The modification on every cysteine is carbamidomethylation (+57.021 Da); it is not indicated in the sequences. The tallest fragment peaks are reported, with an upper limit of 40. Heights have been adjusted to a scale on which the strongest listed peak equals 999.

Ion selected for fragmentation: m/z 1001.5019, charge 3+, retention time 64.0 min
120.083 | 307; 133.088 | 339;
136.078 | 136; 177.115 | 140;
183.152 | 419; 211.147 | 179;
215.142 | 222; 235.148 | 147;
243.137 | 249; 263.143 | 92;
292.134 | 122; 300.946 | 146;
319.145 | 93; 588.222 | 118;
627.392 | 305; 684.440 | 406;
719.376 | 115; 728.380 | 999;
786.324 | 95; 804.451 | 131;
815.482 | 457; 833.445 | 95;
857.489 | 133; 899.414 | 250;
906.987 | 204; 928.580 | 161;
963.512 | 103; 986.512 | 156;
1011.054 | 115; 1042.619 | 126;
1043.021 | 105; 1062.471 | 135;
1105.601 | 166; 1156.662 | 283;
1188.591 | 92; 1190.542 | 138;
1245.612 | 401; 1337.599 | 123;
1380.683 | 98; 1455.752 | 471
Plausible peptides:
#1 LDDEDPTLYQFPIPIGSDETEPLLER 0.90
PTMs: none; Monoisotopic mass: 3001.4444 Da; Mass error: +13.1 ppm; Backbone bonds with an ion: 12 of 25; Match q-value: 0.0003; From protein: Knr4/Smi1-like domain-containing protein (BTBSAS_20218, A0A1D2L6H6); Location: 123-148; Protein's organism: Brochothrix thermosphacta; Precursor neutral mass: 3001.484 Da
Annotation: imm. F at 120.083; imm. Y at 136.078; internal-PI-28 at 183.152; internal-PI at 211.147; internal-TL at 215.142; internal-LE at 243.137; internal-YQ at 292.134; b5 at 588.222; y5 at 627.392; y13-18^2+ at 719.376; y13^2+ at 728.380; b7 at 786.324; y15^2+ at 833.445; y7 at 857.489; b8 at 899.414; y16^2+ at 906.987; y8 at 986.512; b9 at 1062.471; y10 at 1188.591; b10 at 1190.542; y11 at 1245.612; b11 at 1337.599; y13 at 1455.752

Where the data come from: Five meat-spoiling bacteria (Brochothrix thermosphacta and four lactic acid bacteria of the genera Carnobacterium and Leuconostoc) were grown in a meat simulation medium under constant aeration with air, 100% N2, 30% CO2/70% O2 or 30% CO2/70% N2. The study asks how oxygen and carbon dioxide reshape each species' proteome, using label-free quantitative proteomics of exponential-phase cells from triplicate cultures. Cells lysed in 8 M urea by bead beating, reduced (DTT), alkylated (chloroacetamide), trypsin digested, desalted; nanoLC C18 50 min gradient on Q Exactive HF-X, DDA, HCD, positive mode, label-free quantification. Experimental condition: material: bacterial cells; medium: meat simulation medium; time: exponential growth phase. Cleavage enzyme: trypsin. Mass spectrometer: Q Exactive HF-X. Fragmentation method: HCD.